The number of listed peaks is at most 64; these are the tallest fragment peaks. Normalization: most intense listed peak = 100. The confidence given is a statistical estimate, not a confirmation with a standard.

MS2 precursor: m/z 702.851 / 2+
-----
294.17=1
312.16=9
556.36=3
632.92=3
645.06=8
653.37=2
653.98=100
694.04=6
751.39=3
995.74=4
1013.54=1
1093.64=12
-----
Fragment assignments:
312.16	y(2) +HR
1093.64	b(7)
294.17	y(2)-H2O
556.36	b(3)-H3PO4
653.37	b(4)-H3PO4
995.74	b(7)-H3PO4
653.98	parent-H3PO4²⁺
694.04	parent-H2O²⁺
Hits: {"(tmt)-SRT(ph)PVQDHR": "65%", "(tmt)-S(ph)RTPVQDHR": "25%"}
These differ only in where the modification sits.
Protein: Microtubule-associated protein 1B (Map1b, P14873) | Protein positions: 1627-1635 | Protein's organism: Mus musculus

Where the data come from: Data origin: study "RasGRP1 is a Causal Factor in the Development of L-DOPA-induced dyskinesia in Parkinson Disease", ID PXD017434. Organism: Mus musculus. Recorded for this sample: material: striatum; treatment: L-DOPA; extract: phosphopeptide enrichment (Fe-NTA). Proteolysis: trypsin. Spectra from Orbitrap Fusion, fragmentation method CID. The fragment scans are low resolution (about ±0.5 m/z).